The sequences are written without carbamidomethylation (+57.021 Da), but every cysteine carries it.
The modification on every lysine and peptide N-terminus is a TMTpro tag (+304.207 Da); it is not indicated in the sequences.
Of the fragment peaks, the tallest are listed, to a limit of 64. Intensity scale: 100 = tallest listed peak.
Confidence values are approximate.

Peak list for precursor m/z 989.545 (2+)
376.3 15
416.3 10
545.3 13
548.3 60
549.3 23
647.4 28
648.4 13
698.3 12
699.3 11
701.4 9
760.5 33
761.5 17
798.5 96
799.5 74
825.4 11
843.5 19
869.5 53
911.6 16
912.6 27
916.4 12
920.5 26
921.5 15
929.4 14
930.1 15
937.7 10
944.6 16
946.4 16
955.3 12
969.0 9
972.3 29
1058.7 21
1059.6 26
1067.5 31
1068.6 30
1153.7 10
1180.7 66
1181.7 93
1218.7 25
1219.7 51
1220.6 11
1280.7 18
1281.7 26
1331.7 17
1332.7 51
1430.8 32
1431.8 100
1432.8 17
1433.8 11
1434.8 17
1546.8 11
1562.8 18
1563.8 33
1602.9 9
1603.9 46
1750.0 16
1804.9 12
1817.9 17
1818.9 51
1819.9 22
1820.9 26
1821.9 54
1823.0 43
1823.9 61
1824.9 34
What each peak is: {"b1": 376.3, "b2-NH3": 416.3, "y5": 545.3, "b3": 548.3, "b3 isotope": 549.3, "b4": 647.4, "b4 isotope": 648.4, "y7": 701.4, "b5": 760.5, "b5 isotope": 761.5, "y8": 798.5, "y9": 911.6, "b6": 920.5, "b6 isotope": 921.5, "y10": 1058.7, "b7": 1067.5, "b8": 1180.7, "y11": 1218.7, "y12": 1331.7, "y13": 1430.8, "b11": 1433.8, "y15": 1602.9}
Suggested sequence: AGDVLCFLPGVGEIAR
P(correct): 98%
Competing matches: nothing close
Chemical formula: C82[13C]7H145N21[15N]2O25S | Monoisotopic mass: 1977.0678 Da | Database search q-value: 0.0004 | Organism: Streptomyces formicae | Neutral mass: 1977.075 Da | Order not fixed by the main ion series: G2-D3, G10-V11, G12-R16

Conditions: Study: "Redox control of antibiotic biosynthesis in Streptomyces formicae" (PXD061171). Material from Streptomyces formicae was analysed. Conditions of this sample: material: whole-cell biomass; medium: SFM agar; time: 5 days growth. Proteolytic enzyme: trypsin. Spectra were recorded on Orbitrap Eclipse using CID fragmentation. MS2 resolution: low (0.5 m/z tolerance).